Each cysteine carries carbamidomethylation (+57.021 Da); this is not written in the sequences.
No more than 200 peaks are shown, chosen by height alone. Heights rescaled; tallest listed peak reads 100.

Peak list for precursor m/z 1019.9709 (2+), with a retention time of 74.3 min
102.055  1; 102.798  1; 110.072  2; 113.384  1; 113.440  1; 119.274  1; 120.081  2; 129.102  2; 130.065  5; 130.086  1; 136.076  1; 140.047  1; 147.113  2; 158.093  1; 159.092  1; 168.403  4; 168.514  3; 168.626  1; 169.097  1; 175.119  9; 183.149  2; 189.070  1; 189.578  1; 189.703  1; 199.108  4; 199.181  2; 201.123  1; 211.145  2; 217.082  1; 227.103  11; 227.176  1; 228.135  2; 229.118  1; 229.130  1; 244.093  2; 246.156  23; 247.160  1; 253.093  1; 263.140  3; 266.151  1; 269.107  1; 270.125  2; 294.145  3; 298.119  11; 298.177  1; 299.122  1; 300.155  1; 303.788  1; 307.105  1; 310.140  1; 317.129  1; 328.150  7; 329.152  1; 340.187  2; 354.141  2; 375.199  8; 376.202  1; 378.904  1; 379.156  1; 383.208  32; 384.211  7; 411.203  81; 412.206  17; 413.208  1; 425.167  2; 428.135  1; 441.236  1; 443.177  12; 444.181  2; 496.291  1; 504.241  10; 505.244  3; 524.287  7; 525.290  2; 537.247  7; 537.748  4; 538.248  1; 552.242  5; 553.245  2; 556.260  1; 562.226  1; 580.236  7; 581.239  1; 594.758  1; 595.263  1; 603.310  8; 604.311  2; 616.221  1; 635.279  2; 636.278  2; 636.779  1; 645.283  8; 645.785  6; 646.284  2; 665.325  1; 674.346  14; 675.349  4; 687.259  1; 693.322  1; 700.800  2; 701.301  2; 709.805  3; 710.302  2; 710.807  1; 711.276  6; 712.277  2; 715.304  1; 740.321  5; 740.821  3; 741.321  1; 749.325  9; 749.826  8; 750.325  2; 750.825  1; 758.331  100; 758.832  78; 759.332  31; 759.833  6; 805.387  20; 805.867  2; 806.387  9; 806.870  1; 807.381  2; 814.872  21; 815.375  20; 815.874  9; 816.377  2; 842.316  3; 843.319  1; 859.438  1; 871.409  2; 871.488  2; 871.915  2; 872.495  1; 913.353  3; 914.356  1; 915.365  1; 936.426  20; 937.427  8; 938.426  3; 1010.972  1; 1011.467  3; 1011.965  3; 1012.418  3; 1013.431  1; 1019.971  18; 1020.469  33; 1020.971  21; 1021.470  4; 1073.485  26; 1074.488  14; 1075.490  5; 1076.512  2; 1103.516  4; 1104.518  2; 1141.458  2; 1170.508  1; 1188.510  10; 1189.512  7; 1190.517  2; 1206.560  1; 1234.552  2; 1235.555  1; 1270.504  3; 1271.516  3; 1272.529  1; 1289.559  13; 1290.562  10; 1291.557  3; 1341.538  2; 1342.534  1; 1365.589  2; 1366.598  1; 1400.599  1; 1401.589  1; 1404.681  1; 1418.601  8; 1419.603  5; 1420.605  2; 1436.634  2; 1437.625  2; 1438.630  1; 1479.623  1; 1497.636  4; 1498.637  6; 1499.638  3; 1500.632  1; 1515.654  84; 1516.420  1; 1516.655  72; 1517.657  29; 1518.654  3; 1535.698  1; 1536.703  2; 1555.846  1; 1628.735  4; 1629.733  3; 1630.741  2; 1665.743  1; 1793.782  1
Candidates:
1. [Gln->pyro-Glu]-QWILPETDHMMAVEEAR (prob. 99%)
Modified residues: cyclisation to pyroglutamate on the N-terminus | Elemental formula: C89H135N23O28S2 | Neutral mass: 2037.927 Da
Explained peaks: {"102.055": "immonium E", "110.072": "immonium H", "158.093": "y1-NH3+", "159.092": "immonium W", "175.119": "y1+", "183.149": "int(LP-CO)", "199.108": "int(PE-CO)", "199.181": "int(IL-CO)", "201.123": "int(VE-CO)", "211.145": "int(LP)", "217.082": "int(TD)", "227.103": "int(PE)", "227.176": "int(IL)", "229.118": "int(VE)", "229.130": "y2-NH3+", "246.156": "y2+", "247.160": "y2+ 13C", "253.093": "int(DH)", "269.107": "int(HM)", "270.125": "a2+", "298.119": "b2+", "299.122": "b2+ 13C", "300.155": "int(AVE)", "310.140": "int(PET-H2O)", "328.150": "int(PET)", "329.152": "int(PET) 13C", "340.187": "int(LPE)", "354.141": "int(TDH)", "375.199": "y3+", "376.202": "y3+ 13C", "383.208": "a3+", "384.211": "a3+ 13C", "411.203": "b3+", "412.206": "b3+ 13C", "413.208": "b3+ 13C2", "441.236": "int(LPET)", "443.177": "int(PETD)", "444.181": "int(PETD) 13C", "496.291": "a4+", "504.241": "y4+", "505.244": "y4+ 13C", "524.287": "b4+", "525.290": "b4+ 13C", "537.247": "y9++", "537.748": "y9++ 13C", "538.248": "y9++ 13C2", "580.236": "int(PETDH)", "581.239": "int(PETDH) 13C", "594.758": "y10++", "595.263": "y10++ 13C", "603.310": "y5+", "604.311": "y5+ 13C", "636.278": "y11-H2O++", "636.779": "y11-H2O++ 13C", "645.283": "y11++", "645.785": "y11++ 13C", "646.284": "y11++ 13C2", "674.346": "y6+", "675.349": "y6+ 13C", "700.800": "y12-H2O++", "701.301": "y12-H2O++ 13C", "709.805": "y12++", "710.302": "y12++ 13C", "710.807": "y12++ 13C2", "711.276": "int(PETDHM)", "712.277": "int(PETDHM) 13C", "749.325": "y13-H2O++", "749.826": "y13-H2O++ 13C", "750.325": "y13-H2O++ 13C2", "750.825": "y13-H2O++ 13C3", "758.331": "y13++", "758.832": "y13++ 13C", "759.332": "y13++ 13C2", "759.833": "y13++ 13C3", "805.387": "y7+", "805.867": "y14-H2O++", "806.387": "y7+ 13C", "814.872": "y14++", "815.375": "y14++ 13C", "815.874": "y14++ 13C2", "816.377": "y14++ 13C3", "871.409": "y15++", "871.915": "y15++ 13C", "936.426": "y8+", "937.427": "y8+ 13C", "938.426": "y8+ 13C2", "1010.972": "precursor-H2O++", "1019.971": "precursor++", "1020.469": "precursor++ 13C", "1020.971": "precursor++ 13C2", "1021.470": "precursor++ 13C3", "1073.485": "y9+", "1074.488": "y9+ 13C", "1075.490": "y9+ 13C2", "1103.516": "b9+", "1104.518": "b9+ 13C", "1170.508": "y10-H2O+", "1188.510": "y10+", "1189.512": "y10+ 13C", "1190.517": "y10+ 13C2", "1206.560": "a10+", "1234.552": "b10+", "1235.555": "b10+ 13C", "1289.559": "y11+", "1290.562": "y11+ 13C", "1291.557": "y11+ 13C2", "1365.589": "b11+", "1366.598": "b11+ 13C", "1400.599": "y12-H2O+", "1418.601": "y12+", "1419.603": "y12+ 13C", "1420.605": "y12+ 13C2", "1436.634": "b12+", "1497.636": "y13-H2O+", "1498.637": "y13-NH3+", "1499.638": "y13-NH3+ 13C", "1500.632": "y13-NH3+ 13C2", "1515.654": "y13+", "1516.655": "y13+ 13C", "1517.657": "y13+ 13C2", "1518.654": "y13+ 13C3", "1535.698": "b13+", "1536.703": "b13+ 13C", "1628.735": "y14+", "1629.733": "y14+ 13C", "1630.741": "y14+ 13C2", "1793.782": "b15+"}

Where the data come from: Species of origin: Actinia fragacea. Protease for the digest: trypsin. Instrument and fragmentation method: Q Exactive HF, HCD.